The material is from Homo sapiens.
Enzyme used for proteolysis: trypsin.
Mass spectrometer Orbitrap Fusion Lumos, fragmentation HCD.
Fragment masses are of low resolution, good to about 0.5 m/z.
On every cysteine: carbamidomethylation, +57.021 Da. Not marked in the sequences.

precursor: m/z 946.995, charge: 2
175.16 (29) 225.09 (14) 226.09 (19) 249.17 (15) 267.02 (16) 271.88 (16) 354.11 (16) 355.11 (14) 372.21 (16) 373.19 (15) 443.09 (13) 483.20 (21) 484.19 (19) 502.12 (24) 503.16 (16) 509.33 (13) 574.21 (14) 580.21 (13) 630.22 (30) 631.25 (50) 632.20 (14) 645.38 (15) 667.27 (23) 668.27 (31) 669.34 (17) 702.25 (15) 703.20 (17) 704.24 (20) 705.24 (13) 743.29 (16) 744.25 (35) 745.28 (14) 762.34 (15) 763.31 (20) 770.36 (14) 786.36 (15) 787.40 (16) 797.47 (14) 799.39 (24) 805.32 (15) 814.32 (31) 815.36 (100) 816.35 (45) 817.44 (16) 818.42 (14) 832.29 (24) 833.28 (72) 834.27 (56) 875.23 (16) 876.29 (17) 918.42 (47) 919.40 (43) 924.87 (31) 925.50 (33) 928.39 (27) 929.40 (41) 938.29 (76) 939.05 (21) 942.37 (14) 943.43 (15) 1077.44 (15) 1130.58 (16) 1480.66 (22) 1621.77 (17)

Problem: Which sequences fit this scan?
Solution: RDTSTTTWQIVSATVAR (secure, 99%)

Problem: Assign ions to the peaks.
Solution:
m/z 175.16: y1
m/z 271.88: b2
m/z 443.09: b4-NH3
m/z 645.38: b6-NH3 or b11++
m/z 703.20: y7
m/z 763.31: b7
m/z 799.39: y8-NH3
m/z 938.29: parent-H2O++
m/z 1077.44: b9
m/z 1130.58: y10
m/z 1621.77: y15

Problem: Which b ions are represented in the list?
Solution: b2, b7 and b9.

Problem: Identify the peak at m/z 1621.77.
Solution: Ion: y15. m/z: 1621.77. Corresponds to the last 15 residues (TSTTTWQIVSATVAR), charge 1+.